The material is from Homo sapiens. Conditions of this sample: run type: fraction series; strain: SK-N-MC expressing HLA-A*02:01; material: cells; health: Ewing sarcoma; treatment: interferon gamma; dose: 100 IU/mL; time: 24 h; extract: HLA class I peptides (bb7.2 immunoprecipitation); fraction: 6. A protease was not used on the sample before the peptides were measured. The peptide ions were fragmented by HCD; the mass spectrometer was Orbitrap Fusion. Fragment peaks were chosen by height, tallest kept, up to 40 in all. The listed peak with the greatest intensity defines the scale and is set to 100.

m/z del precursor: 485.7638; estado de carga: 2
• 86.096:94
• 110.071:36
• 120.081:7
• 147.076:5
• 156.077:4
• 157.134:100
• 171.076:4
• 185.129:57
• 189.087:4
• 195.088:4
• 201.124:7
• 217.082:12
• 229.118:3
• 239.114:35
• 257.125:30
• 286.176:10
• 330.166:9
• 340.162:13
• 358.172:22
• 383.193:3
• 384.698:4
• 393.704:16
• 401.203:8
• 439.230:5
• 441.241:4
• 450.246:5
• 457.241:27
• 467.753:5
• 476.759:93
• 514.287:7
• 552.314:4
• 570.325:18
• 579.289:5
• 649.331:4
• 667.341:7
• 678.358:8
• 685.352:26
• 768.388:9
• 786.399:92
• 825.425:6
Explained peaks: 257.125 = y2 +HT | 358.172 = y3 +T | 457.241 = y4 +V | 570.325 = y5 +I | 685.352 = y6 +D | 786.399 = y7 +T | 393.704 = y7 2+ | 450.246 = y8 2+ +L | 185.129 = b2 +AL | 286.176 = b3 +T | 401.203 = b4 +D | 514.287 = b5 +I | 239.114 = y2-H2O | 340.162 = y3-H2O | 439.230 = y4-H2O | 552.314 = y5-H2O | 667.341 = y6-H2O | 768.388 = y7-H2O | 384.698 = y7-H2O 2+ | 441.241 = y8-H2O 2+ | 383.193 = b4-H2O | 157.134 = a2 | 476.759 = prec-H2O 2+ | 189.087 = internal TD-CO | 201.124 = internal VT | 217.082 = internal TD | 229.118 = internal DI | 330.166 = internal LTD | 86.096 = imm L/I | 110.071 = imm H
Peptide matches:
1. ALTDIVTHT, probability 99%
Mods: none
Elemental formula: C42H71N11O15
Calculated mass: 969.5131 Da
Mass error: -0.1 ppm
Intensity explained: 94%
Bond coverage: 7 of 8
Measured neutral mass: 969.513 Da